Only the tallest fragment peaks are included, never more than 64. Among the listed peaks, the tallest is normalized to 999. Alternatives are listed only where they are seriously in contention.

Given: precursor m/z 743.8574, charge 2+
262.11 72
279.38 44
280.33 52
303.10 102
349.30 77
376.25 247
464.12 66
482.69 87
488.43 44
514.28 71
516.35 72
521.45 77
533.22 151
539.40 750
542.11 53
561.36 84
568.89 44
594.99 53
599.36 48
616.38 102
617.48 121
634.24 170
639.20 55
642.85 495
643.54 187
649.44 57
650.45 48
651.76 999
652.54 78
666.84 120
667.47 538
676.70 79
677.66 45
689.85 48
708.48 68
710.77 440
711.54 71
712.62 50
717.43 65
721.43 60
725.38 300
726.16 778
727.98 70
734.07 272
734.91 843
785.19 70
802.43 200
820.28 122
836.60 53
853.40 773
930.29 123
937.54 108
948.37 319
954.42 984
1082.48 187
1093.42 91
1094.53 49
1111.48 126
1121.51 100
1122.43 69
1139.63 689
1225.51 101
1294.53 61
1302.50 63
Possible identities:
  ALYGQTWQYNSR, probability 0.99
Calculated mass: 1485.7001 Da; Precursor mass error: +0.1 ppm; Explained intensity: 64%; Bond coverage: 10 of 11; Measured neutral mass: 1485.700 Da; Cleavage: one end was not made by the enzyme; Order taken from the database: S11-R12
Peak annotations: 651.76 [y10(2+)] | 954.42 [y7] | 734.91 [precursor-H2O(2+)] | 853.40 [y6] | 539.40 [y4] | 1139.63 [y9] | 667.47 [y5] | 948.37 [b8] | 376.25 [y3] | 802.43 [b7-H2O] | 1082.48 [y8] | 634.24 [b6] | 533.22 [b5] | 1111.48 [b9] | 930.29 [b8-H2O] | 820.28 [b7] | 937.54 [y7-NH3] | 616.38 [b6-H2O] | 1225.51 [b10] | 1121.51 [y9-H2O] | 1093.42 [b9-H2O] | 561.36 [y9-H2O(2+)] | 262.11 [y2] | 516.35 [b5-NH3] | 708.48 [y11(2+)] | 1302.50 [y10] | 1294.53 [b11-H2O]

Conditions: Sample from Verticillium longisporum. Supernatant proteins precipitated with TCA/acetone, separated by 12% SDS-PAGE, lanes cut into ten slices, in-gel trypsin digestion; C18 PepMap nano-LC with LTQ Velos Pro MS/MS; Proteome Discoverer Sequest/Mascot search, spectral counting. The sample: strain: Vl43; material: culture supernatant (exoproteome); medium: simulated xylem medium; time: 4 days in test medium after 4 days pre-culture. Proteins were cut into peptides with trypsin. MS2 spectra: CID, acquired on LTQ Orbitrap Velos. Fragments were measured at unit resolution, so match them within 0.5 m/z.